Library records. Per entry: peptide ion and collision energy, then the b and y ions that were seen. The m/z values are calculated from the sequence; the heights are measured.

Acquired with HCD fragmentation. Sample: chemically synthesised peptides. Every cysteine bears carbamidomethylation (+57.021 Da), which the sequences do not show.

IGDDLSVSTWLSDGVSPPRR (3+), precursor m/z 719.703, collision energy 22
171.113:137 [b2]
175.119:12 [y1]
263.166:8 [y4(2+)]
286.140:100 [b3]
306.682:14 [y5(2+)]
384.727:92 [y7(2+)]
401.167:261 [b4]
485.757:25 [y9(2+)]
514.251:184 [b5]
542.299:29 [y10(2+)]
601.283:59 [b6]
635.339:43 [y11(2+)]
685.862:92 [y12(2+)]
700.351:62 [b7]
729.378:535 [y13(2+)]
768.448:30 [y7]
778.913:338 [y14(2+)]
822.429:999 [y15(2+)]
878.971:236 [y16(2+)]
936.484:141 [y17(2+)]
993.998:320 [y18(2+)]
1022.508:566 [y19(2+)]
1389.653:8 [b13]

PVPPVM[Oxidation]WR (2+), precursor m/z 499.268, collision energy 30
175.119:14 [y1]
197.128:87 [b2]
294.181:7 [b3]
304.155:3 [y4(2+)]
352.681:125 [y5(2+)]
361.198:2 [y2]
401.207:999 [y6(2+)]
450.742:3 [y7(2+)]
508.234:10 [y3]
607.302:19 [y4]
704.355:159 [y5]
801.408:265 [y6]

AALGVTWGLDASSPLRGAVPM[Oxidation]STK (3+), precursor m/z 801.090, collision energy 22
143.081:36 [b2]
147.113:22 [y1]
256.166:91 [b3]
313.187:201 [b4]
412.255:311 [b5]
513.303:158 [b6]
579.281:53 [y5]
586.826:36 [y11(2+)]
630.342:120 [y12(2+)]
673.858:54 [y13(2+)]
699.382:105 [b7]
709.377:85 [y14(2+)]
749.386:33 [y7]
756.404:55 [b8]
766.891:188 [y15(2+)]
798.431:41 [b16(2+)]
823.433:144 [y16(2+)]
851.943:592 [y17(2+)]
944.983:415 [y18(2+)]
995.507:999 [y19(2+)]
1045.041:99 [y20(2+)]
1073.552:262 [y21(2+)]

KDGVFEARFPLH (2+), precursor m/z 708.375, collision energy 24
156.077:999 [y1]
244.129:257 [b2]
269.161:42 [y2]
301.151:30 [b3]
366.214:209 [y3]
400.219:172 [b4]
508.769:35 [y8(2+)]
513.282:88 [y4]
525.772:11 [b9(2+)]
547.287:80 [b5]
574.298:34 [b10(2+)]
586.814:508 [y10(2+)]
630.840:312 [b11(2+)]
644.328:428 [y11(2+)]
669.383:121 [y5]
676.330:126 [b6]
740.420:269 [y6]
747.367:41 [b7]
869.463:212 [y7]
903.468:79 [b8]
1016.531:486 [y8]
1050.537:130 [b9]
1115.600:38 [y9]
1147.589:23 [b10]
1172.621:163 [y10]
1260.674:424 [b11]
1287.648:133 [y11]

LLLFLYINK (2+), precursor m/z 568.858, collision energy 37
147.113:108 [y1]
227.175:748 [b2]
261.156:999 [y2]
340.259:36 [b3]
374.240:633 [y3]
537.303:419 [y4]
650.387:289 [y5]
797.456:246 [y6]
910.540:182 [y7]